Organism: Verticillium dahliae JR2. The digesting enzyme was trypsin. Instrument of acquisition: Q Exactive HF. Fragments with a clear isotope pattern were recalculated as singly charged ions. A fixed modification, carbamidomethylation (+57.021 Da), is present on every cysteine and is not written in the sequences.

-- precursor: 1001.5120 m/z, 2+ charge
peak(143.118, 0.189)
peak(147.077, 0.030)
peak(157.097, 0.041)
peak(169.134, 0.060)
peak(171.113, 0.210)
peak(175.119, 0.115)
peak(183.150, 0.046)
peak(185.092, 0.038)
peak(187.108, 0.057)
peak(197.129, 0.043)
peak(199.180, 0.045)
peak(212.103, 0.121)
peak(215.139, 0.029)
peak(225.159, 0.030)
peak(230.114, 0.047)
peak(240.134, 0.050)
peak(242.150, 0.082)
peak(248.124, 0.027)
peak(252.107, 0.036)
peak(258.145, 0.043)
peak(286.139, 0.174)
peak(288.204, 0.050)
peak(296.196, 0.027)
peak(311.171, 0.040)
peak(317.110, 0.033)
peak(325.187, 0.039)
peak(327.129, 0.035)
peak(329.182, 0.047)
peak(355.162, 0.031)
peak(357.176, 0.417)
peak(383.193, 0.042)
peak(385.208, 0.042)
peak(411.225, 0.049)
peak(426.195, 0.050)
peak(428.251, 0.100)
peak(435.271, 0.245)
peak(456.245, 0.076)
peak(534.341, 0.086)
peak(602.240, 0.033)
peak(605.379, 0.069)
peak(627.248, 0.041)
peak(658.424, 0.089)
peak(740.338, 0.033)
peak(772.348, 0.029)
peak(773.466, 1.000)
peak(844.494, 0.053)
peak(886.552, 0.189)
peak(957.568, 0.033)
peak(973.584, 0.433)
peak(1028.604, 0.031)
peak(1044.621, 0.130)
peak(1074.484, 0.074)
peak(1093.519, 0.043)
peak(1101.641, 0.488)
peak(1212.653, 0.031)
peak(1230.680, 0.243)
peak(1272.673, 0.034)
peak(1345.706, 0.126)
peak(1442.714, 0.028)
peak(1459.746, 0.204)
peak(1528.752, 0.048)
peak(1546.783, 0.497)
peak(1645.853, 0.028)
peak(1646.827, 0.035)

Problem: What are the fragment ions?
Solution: 175.119 [y1 +R], 288.204 [y2 +L], 435.271 [y3 +F], 534.341 [y4 +V], 605.379 [y5 +A], 773.466 [y7 +PA], 886.552 [y8 +L], 973.584 [y9 +S], 1044.621 [y10 +A], 1101.641 [y11 +G], 1230.680 [y12 +E], 1345.706 [y13 +D], 1459.746 [y14 +N], 1546.783 [y15 +S], 1645.853 [y16 +V], 171.113 [b2 +AV], 242.150 [b3 +A], 357.176 [b4 +D], 456.245 [b5 +V], 772.348 [b8 +SND], 1442.714 [y14-NH3], 143.118 [a2], 329.182 [a4], 428.251 [a5], 187.108 [internal VS], 240.134 [internal PAA], 286.139 [internal VAD], 317.110 [internal SND], 385.208 [internal VADV]

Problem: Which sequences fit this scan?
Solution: AVADVSNDEGASLPAAVFLR
Estimated probability: 99%

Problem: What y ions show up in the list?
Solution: y1, y2, y3, y4, y5, y7, y8, y9, y10, y11, y12, y13, y14, y15 and y16.

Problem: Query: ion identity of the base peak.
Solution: Ion y7 is the peak at m/z 773.466: the last 7 residues (PAAVFLR), charge 1+.